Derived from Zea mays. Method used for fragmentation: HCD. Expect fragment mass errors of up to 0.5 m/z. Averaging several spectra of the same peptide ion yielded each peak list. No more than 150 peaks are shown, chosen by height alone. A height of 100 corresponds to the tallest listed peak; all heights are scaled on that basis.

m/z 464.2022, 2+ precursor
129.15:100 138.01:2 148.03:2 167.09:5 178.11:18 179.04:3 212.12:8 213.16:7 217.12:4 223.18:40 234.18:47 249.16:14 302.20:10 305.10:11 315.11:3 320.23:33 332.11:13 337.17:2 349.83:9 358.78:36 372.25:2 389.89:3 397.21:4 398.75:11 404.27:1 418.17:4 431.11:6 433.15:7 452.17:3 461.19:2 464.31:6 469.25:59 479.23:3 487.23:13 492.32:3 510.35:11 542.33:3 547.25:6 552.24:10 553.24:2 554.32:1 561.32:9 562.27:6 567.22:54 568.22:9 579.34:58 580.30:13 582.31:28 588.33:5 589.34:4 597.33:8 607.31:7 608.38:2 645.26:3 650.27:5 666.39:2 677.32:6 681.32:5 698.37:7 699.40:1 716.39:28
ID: LHS(ph)FDTK (0.98)
PTMs: phosphorylation on S3
Monoisotopic mass: 926.3899 Da
Share of listed intensity explained: 54%
Backbone bonds with an ion: 2 of 6
Protein match: Mitotic spindle checkpoint protein MAD2 (MAD2, Q9XFH3)
Position in protein: 183-189
Protein's organism: Zea mays
Residues whose order the peaks leave open: L1-H2, F4-K7
What each peak is: 510.35: y4; 677.32: y5; 418.17: b3; 129.15: y1-H2O; 492.32: y4-H2O; 579.34: y5-H3PO4; 716.39: y6-H3PO4; 358.78: y6-H3PO4++; 398.75: y6-H2O++; 320.23: b3-H3PO4; 547.25: b4-H2O; 234.18: b4-H3PO4++; 582.31: b5-H3PO4; 223.18: a2; 580.30: y5-H3PO4 iso1